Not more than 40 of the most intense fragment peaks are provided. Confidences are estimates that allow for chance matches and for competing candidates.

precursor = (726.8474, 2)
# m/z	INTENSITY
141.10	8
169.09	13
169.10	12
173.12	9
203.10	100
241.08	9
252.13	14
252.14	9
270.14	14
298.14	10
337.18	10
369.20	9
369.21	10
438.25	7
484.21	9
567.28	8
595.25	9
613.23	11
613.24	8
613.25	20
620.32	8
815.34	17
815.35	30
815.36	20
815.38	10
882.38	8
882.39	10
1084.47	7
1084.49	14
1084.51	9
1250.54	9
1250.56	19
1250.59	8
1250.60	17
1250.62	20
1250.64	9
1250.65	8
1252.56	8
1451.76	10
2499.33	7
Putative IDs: {"SLPAPATPAEGEEPS": "90%"}
Modified residues: none; Formula: C62H97N15O25; Calculated monoisotopic mass: 1451.6780 Da; Precursor mass error: +1.5 ppm; Matched intensity: 35%; Species: Homo sapiens; Neutral mass: 1451.680 Da
Fragment annotation: {"y2 +PS": 203.10, "y8": 815.34, "y11 +PAT": 1084.47, "y13 +PA": 1252.56, "b4": 369.21, "b13": 1250.59, "a2": 173.12, "PAE internal": 298.14, "PAPA internal": 337.18, "PATPAE internal": 567.28, "PAEGEE internal": 613.24}

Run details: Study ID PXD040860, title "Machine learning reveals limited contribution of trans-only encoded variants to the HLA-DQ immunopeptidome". The specimen is from Homo sapiens. The peptides went into the measurement without being digested by a protease. The peptides were measured on TripleTOF 5600.